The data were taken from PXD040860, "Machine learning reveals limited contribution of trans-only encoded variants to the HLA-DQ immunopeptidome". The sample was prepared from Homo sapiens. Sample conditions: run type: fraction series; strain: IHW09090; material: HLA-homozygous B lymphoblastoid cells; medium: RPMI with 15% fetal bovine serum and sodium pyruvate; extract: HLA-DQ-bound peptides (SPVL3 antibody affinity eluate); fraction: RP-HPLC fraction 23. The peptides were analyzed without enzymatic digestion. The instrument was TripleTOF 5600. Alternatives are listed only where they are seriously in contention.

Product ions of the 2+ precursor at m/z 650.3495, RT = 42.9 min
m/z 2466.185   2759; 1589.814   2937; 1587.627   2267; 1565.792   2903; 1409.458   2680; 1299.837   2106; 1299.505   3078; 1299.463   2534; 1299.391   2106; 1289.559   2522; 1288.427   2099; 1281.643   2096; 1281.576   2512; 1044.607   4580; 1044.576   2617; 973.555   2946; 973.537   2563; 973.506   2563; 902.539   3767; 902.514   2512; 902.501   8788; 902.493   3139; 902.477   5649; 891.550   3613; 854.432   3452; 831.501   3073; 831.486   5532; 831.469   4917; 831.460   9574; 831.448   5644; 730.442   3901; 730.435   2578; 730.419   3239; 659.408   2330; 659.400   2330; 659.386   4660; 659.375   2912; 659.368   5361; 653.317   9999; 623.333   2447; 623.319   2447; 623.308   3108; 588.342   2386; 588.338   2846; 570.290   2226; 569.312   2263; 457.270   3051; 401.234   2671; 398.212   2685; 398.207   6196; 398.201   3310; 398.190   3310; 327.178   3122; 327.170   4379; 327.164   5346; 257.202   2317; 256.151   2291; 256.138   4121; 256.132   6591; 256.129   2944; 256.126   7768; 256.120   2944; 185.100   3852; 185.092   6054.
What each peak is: 185.092 b2+; 256.129 b3+; 327.164 b4+; 398.201 b5+; 570.290 b7+; 588.342 y6+; 623.319 b8-H2O+; 659.386 y7+; 730.419 y8+; 831.469 y9+; 854.432 b11+; 902.501 y10+; 973.537 y11+; 1044.576 y12+
Call: (+42.01)-AAAAAATAAAAASIR
ID confidence: very high
Elemental formula: C54H94N18O19
Monoisotopic mass: 1298.6943 Da
Intensity explained: 23%
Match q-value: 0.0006
From protein: Sec1 family domain-containing protein 1 (SCFD1, Q8WVM8)
Position in protein: 2-16
Taxon: Homo sapiens
Neutral mass: 1298.684 Da
Stretches of unproven order: A1-A2, A12-R15